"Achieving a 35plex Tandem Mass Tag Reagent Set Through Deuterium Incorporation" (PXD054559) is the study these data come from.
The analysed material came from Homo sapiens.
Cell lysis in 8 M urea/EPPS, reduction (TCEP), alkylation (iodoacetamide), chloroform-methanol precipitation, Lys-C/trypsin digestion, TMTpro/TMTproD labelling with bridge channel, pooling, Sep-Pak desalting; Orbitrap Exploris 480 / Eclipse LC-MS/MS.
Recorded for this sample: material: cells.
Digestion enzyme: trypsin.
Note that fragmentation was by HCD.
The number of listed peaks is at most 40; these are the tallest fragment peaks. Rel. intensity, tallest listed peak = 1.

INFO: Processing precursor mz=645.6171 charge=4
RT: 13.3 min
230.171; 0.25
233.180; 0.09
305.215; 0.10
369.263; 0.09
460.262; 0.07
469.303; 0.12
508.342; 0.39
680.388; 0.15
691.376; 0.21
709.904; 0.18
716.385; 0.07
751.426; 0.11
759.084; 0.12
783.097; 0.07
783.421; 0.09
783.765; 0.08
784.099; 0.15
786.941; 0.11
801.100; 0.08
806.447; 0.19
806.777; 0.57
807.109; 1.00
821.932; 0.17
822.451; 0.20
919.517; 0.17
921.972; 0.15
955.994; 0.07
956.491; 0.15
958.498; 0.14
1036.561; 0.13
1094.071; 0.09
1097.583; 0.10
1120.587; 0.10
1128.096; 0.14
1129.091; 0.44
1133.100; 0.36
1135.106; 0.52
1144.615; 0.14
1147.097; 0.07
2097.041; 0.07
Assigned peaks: 508.342 = y2 +GK(+304.21), 680.388 = y4 +GD, 751.426 = y5 +A, 919.517 = y7 +PA, 460.262 = y7 2+, 821.932 = y17 2+, 921.972 = y19 2+ +AE, 369.263 = b1 2+ +(+304.21)-K(+304.21), 469.303 = b3 2+ +AE, 1036.561 = b18 2+, 691.376 = b18 3+, 709.904 = b10-NH3 2+, 786.941 = b12-NH3 2+, 305.215 = whole tag
Suggested sequence: (+304.21)-K(+304.21)AEGGGGGGRPGAPAAGDGK(+304.21) (probable)
PTMs: a TMTpro tag on the N-terminus, a TMTpro tag on K1 and a TMTpro tag on K20; Elemental formula: C91[13C]21H186N28[15N]6O34; Theoretical neutral mass: 2578.4397 Da; Share of listed intensity explained: 29%; Cleavages seen: 6 of 19; Source protein: Heterogeneous nuclear ribonucleoprotein U (HNRNPU, Q00839); Residues: 215-234; Taxon: Homo sapiens; Measured neutral mass: 2578.439 Da